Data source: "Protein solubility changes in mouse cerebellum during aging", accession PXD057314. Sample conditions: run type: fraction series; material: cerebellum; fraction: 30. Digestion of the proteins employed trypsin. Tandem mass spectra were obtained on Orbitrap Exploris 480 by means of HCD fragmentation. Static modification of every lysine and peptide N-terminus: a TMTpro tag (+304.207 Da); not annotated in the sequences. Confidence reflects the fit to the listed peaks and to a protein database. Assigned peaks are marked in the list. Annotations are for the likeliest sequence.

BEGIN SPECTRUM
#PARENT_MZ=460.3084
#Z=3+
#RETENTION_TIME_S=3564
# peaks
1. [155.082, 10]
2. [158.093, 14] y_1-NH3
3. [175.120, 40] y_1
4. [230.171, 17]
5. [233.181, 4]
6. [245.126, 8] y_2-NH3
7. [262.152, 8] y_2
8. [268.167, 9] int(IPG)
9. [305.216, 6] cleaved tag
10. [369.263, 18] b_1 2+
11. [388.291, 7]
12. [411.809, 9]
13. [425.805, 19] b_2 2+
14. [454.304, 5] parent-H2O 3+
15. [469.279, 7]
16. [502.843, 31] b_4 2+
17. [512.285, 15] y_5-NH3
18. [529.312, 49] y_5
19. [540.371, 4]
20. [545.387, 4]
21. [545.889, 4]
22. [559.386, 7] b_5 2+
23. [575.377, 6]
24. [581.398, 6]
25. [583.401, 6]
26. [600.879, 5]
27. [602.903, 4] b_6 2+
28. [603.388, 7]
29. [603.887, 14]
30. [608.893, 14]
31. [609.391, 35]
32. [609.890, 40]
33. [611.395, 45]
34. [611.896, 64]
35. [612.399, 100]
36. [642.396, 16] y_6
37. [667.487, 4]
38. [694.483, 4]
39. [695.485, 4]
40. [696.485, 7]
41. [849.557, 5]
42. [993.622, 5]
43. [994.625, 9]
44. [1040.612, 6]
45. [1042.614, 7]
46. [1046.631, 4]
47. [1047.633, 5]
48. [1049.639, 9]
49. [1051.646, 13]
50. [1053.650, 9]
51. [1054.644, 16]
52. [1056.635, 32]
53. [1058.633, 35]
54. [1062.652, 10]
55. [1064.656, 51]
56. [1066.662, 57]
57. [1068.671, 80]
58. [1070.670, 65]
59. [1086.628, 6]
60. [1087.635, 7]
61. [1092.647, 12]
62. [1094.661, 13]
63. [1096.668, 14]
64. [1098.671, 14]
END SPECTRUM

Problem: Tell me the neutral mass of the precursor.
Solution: 1377.903 Da. Working: subtract the proton mass 1.00728 from the m/z, then multiply by 3.

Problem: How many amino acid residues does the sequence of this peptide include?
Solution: Its length is 7 residues.

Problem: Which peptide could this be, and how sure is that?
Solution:
1) KIPGISR - 0.90
2) KIPVASR - 0.05
The fragments do not clearly separate these candidates.

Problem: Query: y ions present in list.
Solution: y1, y2, y5 and y6.